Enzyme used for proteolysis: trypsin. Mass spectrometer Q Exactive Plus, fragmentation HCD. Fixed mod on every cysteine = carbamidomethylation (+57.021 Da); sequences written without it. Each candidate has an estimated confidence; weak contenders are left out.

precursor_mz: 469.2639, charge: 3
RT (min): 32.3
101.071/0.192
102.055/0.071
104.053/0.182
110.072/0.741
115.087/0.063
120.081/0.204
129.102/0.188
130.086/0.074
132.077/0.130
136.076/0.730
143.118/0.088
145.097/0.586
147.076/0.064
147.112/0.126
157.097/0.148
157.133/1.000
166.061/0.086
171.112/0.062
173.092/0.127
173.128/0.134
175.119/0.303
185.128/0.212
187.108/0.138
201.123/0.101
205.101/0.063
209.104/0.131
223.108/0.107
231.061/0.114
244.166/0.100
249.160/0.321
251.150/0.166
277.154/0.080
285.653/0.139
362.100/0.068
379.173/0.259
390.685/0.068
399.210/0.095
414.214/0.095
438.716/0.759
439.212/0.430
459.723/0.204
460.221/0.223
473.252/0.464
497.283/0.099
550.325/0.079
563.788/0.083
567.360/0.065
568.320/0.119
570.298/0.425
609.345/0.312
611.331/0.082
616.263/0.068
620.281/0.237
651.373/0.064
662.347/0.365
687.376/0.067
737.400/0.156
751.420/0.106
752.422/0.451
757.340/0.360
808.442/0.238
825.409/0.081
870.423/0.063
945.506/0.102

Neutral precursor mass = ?
It comes to 1404.770 Da, via (m/z − 1.00728) × 3.

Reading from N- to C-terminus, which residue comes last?
It is arginine (R).

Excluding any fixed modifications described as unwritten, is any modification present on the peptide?
None.

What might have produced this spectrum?
* ALYIHAQPLHSR [secure, 99%]

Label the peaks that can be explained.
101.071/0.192 [Q immonium]
102.055/0.071 [unknown]
104.053/0.182 [unknown]
110.072/0.741 [H immonium]
115.087/0.063 [unknown]
120.081/0.204 [unknown]
129.102/0.188 [unknown]
130.086/0.074 [unknown]
132.077/0.130 [unknown]
136.076/0.730 [Y immonium]
143.118/0.088 [unknown]
145.097/0.586 [unknown]
147.076/0.064 [unknown]
147.112/0.126 [unknown]
157.097/0.148 [unknown]
157.133/1.000 [a2]
166.061/0.086 [unknown]
171.112/0.062 [unknown]
173.092/0.127 [unknown]
173.128/0.134 [unknown]
175.119/0.303 [y1]
185.128/0.212 [b2]
187.108/0.138 [unknown]
201.123/0.101 [unknown]
205.101/0.063 [unknown]
209.104/0.131 [unknown]
223.108/0.107 [unknown]
231.061/0.114 [unknown]
244.166/0.100 [unknown]
249.160/0.321 [unknown]
251.150/0.166 [unknown]
277.154/0.080 [unknown]
285.653/0.139 [unknown]
362.100/0.068 [unknown]
379.173/0.259 [unknown]
390.685/0.068 [unknown]
399.210/0.095 [y3]
414.214/0.095 [int. YIH]
438.716/0.759 [unknown]
439.212/0.430 [unknown]
459.723/0.204 [unknown]
460.221/0.223 [unknown]
473.252/0.464 [y8^2]
497.283/0.099 [unknown]
550.325/0.079 [unknown]
563.788/0.083 [unknown]
567.360/0.065 [unknown]
568.320/0.119 [unknown]
570.298/0.425 [unknown]
609.345/0.312 [y5]
611.331/0.082 [y10^2]
616.263/0.068 [unknown]
620.281/0.237 [unknown]
651.373/0.064 [unknown]
662.347/0.365 [unknown]
687.376/0.067 [unknown]
737.400/0.156 [y6]
751.420/0.106 [unknown]
752.422/0.451 [unknown]
757.340/0.360 [unknown]
808.442/0.238 [y7]
825.409/0.081 [unknown]
870.423/0.063 [unknown]
945.506/0.102 [y8]